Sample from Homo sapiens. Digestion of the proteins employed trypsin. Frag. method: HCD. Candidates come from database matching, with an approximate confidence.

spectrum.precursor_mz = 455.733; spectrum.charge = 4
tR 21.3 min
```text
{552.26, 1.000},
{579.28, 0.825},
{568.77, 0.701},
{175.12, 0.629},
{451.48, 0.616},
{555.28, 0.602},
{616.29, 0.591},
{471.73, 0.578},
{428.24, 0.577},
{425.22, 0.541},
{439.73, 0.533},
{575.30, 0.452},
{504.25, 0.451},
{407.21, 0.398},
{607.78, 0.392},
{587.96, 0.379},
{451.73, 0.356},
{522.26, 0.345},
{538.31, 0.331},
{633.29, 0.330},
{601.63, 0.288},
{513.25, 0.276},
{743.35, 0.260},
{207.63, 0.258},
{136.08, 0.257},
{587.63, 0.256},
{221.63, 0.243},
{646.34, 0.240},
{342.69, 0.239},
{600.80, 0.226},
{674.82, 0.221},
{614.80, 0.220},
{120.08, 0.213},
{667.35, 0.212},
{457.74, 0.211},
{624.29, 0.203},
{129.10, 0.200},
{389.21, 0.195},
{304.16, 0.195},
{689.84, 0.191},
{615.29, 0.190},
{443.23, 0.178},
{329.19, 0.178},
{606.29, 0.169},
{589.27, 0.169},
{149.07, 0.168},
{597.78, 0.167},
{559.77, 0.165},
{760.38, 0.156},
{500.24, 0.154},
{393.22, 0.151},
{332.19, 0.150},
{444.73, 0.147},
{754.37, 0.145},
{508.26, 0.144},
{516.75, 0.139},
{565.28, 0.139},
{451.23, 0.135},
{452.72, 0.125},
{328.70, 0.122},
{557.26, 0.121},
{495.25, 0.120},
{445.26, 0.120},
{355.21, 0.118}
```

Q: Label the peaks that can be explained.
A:
* 175.12 = y1
* 445.26 = y3
* 332.19 = y5 2+
* 389.21 = y6 2+
* 439.73 = y7 2+
* 504.25 = y8 2+
* 568.77 = y9 2+
* 633.29 = y10 2+
* 689.84 = y11 2+
* 555.28 = y13 3+
* 221.63 = b3 2+
* 342.69 = b5 2+
* 407.21 = b6 2+
* 471.73 = b7 2+
* 522.26 = b8 2+
* 579.28 = b9 2+
* 614.80 = b10 2+
* 428.24 = y3-NH3
* 575.30 = y4-NH3
* 646.34 = y5-NH3
* 760.38 = y6-NH3
* 495.25 = y8-H2O 2+
* 559.77 = y9-H2O 2+
* 624.29 = y10-H2O 2+
* 425.22 = b3-NH3
* 538.31 = b4-NH3
* 667.35 = b5-NH3
* 513.25 = b8-H2O 2+
* 606.29 = b10-NH3 2+
* 451.23 = precursor-H2O 4+
* 451.48 = precursor-NH3 4+
* 120.08 = F immonium
* 451.73 = precursor-NH3 4+ M+1

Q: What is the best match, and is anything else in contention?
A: RRELEEETNAFNRR (confidence 0.99)